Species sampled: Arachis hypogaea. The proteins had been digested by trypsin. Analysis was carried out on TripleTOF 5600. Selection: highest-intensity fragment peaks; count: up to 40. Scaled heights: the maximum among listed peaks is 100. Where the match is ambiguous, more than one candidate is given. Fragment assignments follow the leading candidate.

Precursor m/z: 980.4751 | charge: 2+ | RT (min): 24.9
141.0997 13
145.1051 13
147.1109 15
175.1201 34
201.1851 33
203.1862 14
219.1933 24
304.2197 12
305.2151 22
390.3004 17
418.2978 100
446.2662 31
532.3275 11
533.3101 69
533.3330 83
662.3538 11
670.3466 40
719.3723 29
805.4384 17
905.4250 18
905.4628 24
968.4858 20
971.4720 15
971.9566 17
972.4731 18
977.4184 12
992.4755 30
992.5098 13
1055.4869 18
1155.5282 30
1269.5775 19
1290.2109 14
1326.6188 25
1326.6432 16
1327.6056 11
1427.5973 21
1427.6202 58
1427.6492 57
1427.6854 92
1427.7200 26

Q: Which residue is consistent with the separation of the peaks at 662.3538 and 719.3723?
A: That is a gap of 57.0185, so it matches glycine (G) (residue mass 57.0215).

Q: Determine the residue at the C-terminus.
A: R = arginine.

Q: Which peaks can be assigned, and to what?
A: 175.1201 y1, 446.2662 y4, 662.3538 y6, 719.3723 y7, 905.4628 y8, 992.4755 y9, 1155.5282 y10, 1269.5775 y11, 1326.6188 y12, 1427.6492 y13, 418.2978 b1, 533.3330 b2, 805.4384 b5, 968.4858 b6, 390.3004 a1, 971.4720 p-H2O^2, 971.9566 p-NH3^2, 305.2151 cleaved tag

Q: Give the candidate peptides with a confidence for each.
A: [iTRAQ8plex]-LDTGNYSWGSEAVTR, probability 99%

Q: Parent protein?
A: 40S ribosomal protein S8 (Ahy_A02g009999, A0A445EIR2), residues 61 to 75; number of other genes with the same peptide: 4.

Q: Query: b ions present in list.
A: b1, b2, b5 and b6.

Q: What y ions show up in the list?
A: y1, y4, y6, y7, y8, y9, y10, y11, y12 and y13.

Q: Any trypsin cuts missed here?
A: No site was missed.